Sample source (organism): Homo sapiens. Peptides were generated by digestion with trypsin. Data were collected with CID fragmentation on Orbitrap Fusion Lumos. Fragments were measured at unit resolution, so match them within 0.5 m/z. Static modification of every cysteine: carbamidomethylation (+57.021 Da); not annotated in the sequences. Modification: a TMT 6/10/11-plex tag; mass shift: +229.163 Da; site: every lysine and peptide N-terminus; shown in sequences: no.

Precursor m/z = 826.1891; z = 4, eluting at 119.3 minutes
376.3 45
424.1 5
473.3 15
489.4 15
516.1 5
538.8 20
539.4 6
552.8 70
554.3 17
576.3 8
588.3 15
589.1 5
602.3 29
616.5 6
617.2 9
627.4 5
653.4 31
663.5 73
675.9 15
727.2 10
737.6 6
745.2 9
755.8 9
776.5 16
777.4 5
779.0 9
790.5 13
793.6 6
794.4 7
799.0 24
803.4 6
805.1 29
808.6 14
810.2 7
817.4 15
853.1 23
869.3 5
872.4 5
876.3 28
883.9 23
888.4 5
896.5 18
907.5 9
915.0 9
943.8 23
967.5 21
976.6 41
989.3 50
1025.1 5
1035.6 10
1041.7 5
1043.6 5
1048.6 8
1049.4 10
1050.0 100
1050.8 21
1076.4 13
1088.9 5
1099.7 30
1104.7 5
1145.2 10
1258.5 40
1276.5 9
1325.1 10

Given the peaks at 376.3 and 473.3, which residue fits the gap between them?
Subtraction gives 97.0, which matches the residue mass of proline (P) (97.1).

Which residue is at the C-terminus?
Residue: lysine (K).

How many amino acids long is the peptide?
It has 22 residues.

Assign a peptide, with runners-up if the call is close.
PVQVPCGHVFCSACLQECLKPK (confidence 99%)

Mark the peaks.
1050.0 y13 2+, 552.8 b8 2+, 376.3 y1, 976.6 y12 2+, 653.4 b4, 1099.7 y14 2+, 602.3 b9 2+, 943.8 b20 3+ or y4, 883.9 y18 3+, 853.1 y10 2+, 967.5 b7, 896.5 y11 2+, 554.3 b3, 675.9 b10 2+, 473.3 y2, 790.5 b12-H2O 2+, 1035.6 b16 2+, 1325.1 y18 2+, 915.0 b14 2+, 755.8 b11 2+, 737.6 y8 2+, 1104.7 b8

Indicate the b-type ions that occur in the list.
b3, b4, b7, b8, b9, b10, b11, b14 and b16.

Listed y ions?
y1, y2, y8, y10, y11, y12, y13, y14 and y18.

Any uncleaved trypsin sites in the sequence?
Missed sites: 0.

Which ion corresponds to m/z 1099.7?
At m/z 1099.7 the ion is y14 2+, which denotes the last 14 residues (VFCSACLQECLKPK), charge 2+.